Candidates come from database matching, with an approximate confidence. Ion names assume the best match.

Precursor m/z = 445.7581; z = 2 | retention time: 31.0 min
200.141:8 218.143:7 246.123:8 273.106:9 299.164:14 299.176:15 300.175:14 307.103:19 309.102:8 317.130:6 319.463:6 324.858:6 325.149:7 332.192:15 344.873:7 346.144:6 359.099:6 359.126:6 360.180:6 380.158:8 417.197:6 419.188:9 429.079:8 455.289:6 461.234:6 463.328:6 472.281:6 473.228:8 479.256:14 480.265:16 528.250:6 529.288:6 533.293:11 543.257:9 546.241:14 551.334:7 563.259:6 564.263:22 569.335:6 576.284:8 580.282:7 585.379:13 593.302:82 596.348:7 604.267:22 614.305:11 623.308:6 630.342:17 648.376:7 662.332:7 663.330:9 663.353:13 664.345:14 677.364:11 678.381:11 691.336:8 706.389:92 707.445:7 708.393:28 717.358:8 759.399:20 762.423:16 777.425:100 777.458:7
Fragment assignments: 332.192 y3 +NAK, 479.256 y4 +F, 593.302 y5 +N, 706.389 y6 +L, 777.425 y7 +A, 200.141 y2-H2O, 576.284 y5-NH3
Interpretation: IALNFNAK
Match confidence: 99%
Intensity explained: 36% | Protein: TolA protein (tolA, A0A0H3CD06) | Position in protein: 258-265 | Protein's organism: Caulobacter vibrioides | Observed mass: 889.502 Da

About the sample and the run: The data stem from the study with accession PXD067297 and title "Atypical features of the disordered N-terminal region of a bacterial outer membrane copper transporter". Organism: Caulobacter vibrioides NA1000. Recorded for this sample: strain: NA1000; medium: PYE. Peptides were generated by digestion with trypsin. Instrument used: timsTOF Pro.